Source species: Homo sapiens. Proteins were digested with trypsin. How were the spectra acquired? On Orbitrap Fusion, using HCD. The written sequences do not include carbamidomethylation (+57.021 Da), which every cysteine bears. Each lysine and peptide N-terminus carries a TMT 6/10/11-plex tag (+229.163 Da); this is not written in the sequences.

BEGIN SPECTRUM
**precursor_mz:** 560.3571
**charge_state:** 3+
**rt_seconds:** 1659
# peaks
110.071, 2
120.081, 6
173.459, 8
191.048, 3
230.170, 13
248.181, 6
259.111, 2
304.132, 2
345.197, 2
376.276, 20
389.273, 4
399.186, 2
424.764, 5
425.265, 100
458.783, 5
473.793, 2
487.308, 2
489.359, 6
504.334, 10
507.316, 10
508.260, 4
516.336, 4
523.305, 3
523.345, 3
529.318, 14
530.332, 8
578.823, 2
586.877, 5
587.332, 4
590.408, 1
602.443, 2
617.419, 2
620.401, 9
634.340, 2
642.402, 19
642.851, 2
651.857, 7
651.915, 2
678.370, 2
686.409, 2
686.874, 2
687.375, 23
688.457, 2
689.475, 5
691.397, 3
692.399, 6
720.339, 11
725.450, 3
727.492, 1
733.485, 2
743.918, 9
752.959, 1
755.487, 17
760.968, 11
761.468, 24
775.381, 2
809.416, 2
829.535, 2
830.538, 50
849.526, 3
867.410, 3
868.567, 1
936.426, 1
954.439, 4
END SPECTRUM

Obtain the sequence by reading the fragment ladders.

Precursor: m/z 560.3571; charge: 3+; neutral mass: 1678.049 Da.

Here is the y series, read from the C-terminus and starting from water plus a proton (19.018):
y1 376.276: +357.258 = K(+229.16)
y2 507.316: +131.040 = M
y3 620.401: +113.085 = L/I
y4 733.485: +113.084 = L/I
y5 830.538: +97.053 = P
Remainder from the last y ion to MH+: 848.52 = an unread stretch

Partial sequence: [gap 848.52]PLLMK. Mass does not tell L from I, so L stands for either.

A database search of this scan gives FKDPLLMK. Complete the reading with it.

- (+229.16)-FK(+229.16)D: calculated 848.516, observed 848.52
Calculated mass 1678.046 Da; observed 1678.049 Da.

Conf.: 0.99
Assignments: 376.276 [y1 +K] | 507.316 [y2 +M] | 620.401 [y3 +L] | 733.485 [y4 +L] | 830.538 [y5 +P] | 651.915 [y7²⁺ +KD] | 849.526 [b3 +FKD] | 425.265 [b3²⁺] | 473.793 [b4²⁺ +P] | 530.332 [b5²⁺ +L] | 586.877 [b6²⁺ +L] | 120.081 [immonium F] | 230.170 [cleaved tag]